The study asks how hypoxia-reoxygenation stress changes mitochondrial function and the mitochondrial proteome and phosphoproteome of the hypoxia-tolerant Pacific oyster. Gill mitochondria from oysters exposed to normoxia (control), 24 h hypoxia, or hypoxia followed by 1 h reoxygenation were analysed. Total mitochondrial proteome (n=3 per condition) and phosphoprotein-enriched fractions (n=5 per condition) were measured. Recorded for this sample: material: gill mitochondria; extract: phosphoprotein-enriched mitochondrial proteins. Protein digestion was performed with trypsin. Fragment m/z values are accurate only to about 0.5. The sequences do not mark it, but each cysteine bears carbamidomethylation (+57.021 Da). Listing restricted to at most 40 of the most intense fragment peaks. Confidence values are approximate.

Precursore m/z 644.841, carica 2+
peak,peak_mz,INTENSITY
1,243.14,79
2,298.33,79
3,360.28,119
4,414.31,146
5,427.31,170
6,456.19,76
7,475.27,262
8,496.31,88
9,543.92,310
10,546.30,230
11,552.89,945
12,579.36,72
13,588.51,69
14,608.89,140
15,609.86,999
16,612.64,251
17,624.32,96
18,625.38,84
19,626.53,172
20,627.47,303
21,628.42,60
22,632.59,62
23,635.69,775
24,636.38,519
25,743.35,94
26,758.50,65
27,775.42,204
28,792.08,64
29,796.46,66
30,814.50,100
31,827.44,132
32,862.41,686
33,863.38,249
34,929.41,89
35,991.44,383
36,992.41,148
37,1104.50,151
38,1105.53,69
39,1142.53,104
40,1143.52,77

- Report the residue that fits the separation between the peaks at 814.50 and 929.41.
  Observed 114.91, residue mass 115.03, matched to aspartate (D).

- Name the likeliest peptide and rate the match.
  1) LALESQTADNVK 0.99

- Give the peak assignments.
  552.89 = y10++ | 635.69 = prec-H2O++ | 862.41 = y8 | 991.44 = y9 | 543.92 = y10-H2O++ | 475.27 = y4 | 863.38 = y8 isotope | 546.30 = y5 | 775.42 = y7 | 427.31 = b4 | 1104.50 = y10 | 992.41 = y9 isotope | 360.28 = y3 | 1142.53 = b11 | 814.50 = b8 | 624.32 = b6-H2O | 743.35 = b7 | 929.41 = b9 | 496.31 = b5-H2O | 298.33 = b3 | 1143.52 = b11 isotope | 579.36 = y11-H2O++ | 588.51 = y11++ | 1105.53 = y10 isotope | 796.46 = b8-H2O | 758.50 = y7-NH3

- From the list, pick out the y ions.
  y3, y4, y5, y7, y8, y9, y10 and y11.